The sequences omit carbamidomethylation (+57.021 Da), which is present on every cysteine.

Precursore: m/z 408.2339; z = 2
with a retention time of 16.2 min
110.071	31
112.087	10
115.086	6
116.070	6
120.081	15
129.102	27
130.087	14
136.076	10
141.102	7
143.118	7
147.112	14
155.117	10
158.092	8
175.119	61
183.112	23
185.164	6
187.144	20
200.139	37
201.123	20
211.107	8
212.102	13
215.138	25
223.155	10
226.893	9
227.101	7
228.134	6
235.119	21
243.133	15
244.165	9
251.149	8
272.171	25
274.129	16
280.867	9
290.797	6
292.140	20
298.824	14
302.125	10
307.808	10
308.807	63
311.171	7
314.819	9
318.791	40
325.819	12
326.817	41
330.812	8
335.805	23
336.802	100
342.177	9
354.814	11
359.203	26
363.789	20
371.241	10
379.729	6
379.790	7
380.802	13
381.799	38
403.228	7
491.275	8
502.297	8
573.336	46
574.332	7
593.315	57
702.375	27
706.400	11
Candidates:
1) IEAVVER | 0.50
2) LEAVVER | 0.50
These differ only by I and L, which have the same mass.
Observed mass: 814.453 Da
Fragment matches (first sequence): 175.119 -> y1 | 573.336 -> y5 | 702.375 -> y6 | 215.138 -> a2 | 243.133 -> b2 | 112.087 -> R-NH3 immonium | 158.092 -> y1-NH3 | 502.297 -> y4 | 403.228 -> y3

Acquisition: Protein cleavage by trypsin. Fragmentation by HCD; spectra measured on Q Exactive.